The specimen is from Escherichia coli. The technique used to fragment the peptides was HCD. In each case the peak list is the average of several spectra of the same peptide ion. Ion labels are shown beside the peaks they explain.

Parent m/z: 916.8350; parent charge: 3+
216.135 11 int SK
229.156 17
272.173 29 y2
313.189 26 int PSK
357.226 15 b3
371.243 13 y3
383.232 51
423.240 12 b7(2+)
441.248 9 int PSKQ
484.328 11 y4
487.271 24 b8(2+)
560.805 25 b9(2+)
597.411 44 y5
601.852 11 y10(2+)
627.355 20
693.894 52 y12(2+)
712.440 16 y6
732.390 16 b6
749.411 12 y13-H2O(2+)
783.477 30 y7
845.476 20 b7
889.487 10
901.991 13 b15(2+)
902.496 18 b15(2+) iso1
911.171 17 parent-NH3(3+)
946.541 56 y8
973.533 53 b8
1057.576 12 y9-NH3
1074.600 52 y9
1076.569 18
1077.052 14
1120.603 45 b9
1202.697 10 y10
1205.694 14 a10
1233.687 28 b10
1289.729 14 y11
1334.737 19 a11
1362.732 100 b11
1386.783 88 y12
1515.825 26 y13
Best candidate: TVRPMFLQFIEPSKQYADIIVPR
How sure: firm
Next best: none found
Mods: none | Theoretical neutral mass: 2747.4833 Da | Explained intensity: 88% | Bonds covered: 17 of 22 | Protein match: Uridine kinase (udk, P0A8F4) | Order not fixed by the main ion series: T1-R3, P4-F6, P22-R23